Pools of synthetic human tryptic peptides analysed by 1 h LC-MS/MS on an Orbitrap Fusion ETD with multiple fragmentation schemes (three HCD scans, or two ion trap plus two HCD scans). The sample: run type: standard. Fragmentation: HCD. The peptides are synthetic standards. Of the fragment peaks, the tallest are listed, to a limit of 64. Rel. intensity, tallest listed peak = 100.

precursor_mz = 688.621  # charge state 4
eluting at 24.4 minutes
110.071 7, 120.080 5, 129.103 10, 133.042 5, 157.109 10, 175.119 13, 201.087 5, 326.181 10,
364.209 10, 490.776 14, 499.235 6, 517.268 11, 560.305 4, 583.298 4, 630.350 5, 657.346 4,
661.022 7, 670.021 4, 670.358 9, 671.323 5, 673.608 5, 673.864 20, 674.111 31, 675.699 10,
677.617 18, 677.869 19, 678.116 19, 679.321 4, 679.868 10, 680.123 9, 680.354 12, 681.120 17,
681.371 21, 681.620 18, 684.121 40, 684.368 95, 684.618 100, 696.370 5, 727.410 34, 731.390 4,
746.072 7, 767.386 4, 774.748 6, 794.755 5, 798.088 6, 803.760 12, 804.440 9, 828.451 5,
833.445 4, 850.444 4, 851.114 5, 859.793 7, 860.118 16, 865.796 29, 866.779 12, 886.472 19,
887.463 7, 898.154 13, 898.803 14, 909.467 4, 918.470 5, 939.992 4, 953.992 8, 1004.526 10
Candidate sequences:
1) RPSAGGGLQRPASRSLSSSATPLSSPAR - 99%
Mods: none | Monoisotopic mass: 2750.4536 Da | Share of listed intensity explained: 57% | Measured neutral mass: 2750.455 Da
Annotated peaks: 684.618 parent-NH3^4+ M+1 | 684.368 parent-NH3^4+ | 684.121 parent-H2O^4+ | 727.410 y7 | 865.796 y27^3+ | 886.472 y18^2+ | 490.776 b10^2+ | 175.119 y1 | 803.760 b25^3+ | 517.268 y5 | 157.109 y1-H2O | 326.181 y3-NH3 | 364.209 y7^2+ | 675.699 b21^3+ | 1004.526 b21-NH3^2+ | 804.440 y25^3+ | 953.992 b20-NH3^2+ | 859.793 b27^3+ | 774.748 b24^3+ | 828.451 y8 | 918.470 b19-NH3^2+ | 696.370 b8 | 630.350 y6 | 833.445 y26^3+ | 583.298 b7 | 560.305 b17^3+ | 731.390 b15-NH3^2+